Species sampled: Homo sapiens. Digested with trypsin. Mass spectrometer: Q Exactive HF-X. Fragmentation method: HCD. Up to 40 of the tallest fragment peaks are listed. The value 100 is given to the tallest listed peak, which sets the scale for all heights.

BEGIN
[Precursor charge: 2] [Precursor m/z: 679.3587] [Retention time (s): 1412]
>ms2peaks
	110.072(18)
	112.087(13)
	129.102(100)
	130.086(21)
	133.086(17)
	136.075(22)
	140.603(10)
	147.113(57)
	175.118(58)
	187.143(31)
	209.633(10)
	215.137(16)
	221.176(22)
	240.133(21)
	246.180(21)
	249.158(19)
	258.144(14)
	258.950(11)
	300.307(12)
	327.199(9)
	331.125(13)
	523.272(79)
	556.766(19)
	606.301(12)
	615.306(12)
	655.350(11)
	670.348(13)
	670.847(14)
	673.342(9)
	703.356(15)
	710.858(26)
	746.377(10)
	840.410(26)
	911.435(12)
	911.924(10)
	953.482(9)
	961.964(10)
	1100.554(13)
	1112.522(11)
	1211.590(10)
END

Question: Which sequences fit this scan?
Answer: KEFLHAQEEVK
Est. probability: 99%

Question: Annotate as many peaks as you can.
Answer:
y1: 147.113
y2: 246.180
y6: 703.356
y7: 840.410
y8: 953.482
y9: 1100.554
y10 2+: 615.306
b2: 258.144
b5: 655.350
b9: 1112.522
b9 2+: 556.766
b10: 1211.590
b10 2+: 606.301
y1-H2O: 129.102
y1-NH3: 130.086
b2-H2O: 240.133
precursor-H2O 2+: 670.348
precursor-NH3 2+: 670.847
imm H: 110.072

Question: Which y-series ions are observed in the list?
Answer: y1, y2, y6, y7, y8, y9 and y10.

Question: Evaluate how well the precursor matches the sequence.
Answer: The calculated value is m/z 679.3592, and the resulting error is -0.7 ppm.